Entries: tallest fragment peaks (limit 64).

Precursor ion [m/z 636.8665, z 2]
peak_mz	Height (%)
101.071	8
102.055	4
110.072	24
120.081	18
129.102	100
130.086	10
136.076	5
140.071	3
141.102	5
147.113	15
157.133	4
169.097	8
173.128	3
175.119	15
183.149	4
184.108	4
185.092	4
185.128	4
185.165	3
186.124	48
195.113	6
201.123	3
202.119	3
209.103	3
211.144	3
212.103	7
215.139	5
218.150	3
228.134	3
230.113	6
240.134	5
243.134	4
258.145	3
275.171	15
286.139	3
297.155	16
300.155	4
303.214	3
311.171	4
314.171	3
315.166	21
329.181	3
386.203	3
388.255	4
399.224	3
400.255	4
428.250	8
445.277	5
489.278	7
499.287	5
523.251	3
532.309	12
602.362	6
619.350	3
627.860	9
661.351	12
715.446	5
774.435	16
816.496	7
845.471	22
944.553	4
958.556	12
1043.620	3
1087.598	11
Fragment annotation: 147.11 = y1 +K | 218.15 = y2 +A | 275.17 = y3 +G | 388.26 = y4 +I | 445.28 = y5 +G | 532.31 = y6 +S | 661.35 = y7 +E | 774.44 = y8 +L | 845.47 = y9 +A | 958.56 = y10 +L | 1087.60 = y11 +E | 186.12 = b2 +GK | 315.17 = b3 +E | 428.25 = b4 +L | 499.29 = b5 +A | 129.10 = y1-H2O | 130.09 = y1-NH3 | 201.12 = y2-NH3 | 258.15 = y3-NH3 | 169.10 = b2-NH3 | 297.16 = b3-H2O | 400.26 = a4 | 627.86 = precursor-H2O^2 | 157.13 = internal LA-CO | 185.13 = internal LA | 215.14 = internal EL-CO | 228.13 = internal GIG | 243.13 = internal EL | 314.17 = internal ELA | 102.06 = immonium E
Putative peptide: GKELALESGIGAK [fairly confident, 90%]
Molecular formula: C55H97N15O19
Error: +7.8 ppm
Bond coverage: 11 of 12
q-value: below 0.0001
Organism: Aliivibrio salmonicida
Residues whose order the peaks leave open: G1-K2

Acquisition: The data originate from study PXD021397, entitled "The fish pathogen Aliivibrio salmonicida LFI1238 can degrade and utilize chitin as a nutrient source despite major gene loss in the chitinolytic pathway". This one is from Aliivibrio salmonicida LFI1238. Experimental condition: strain: LFI1238; medium: minimal medium with 1% beta-chitin as sole carbon source; time: mid-exponential phase. Proteolysis was carried out with trypsin. The fragmentation method was HCD, and the measurements were made on Q Exactive.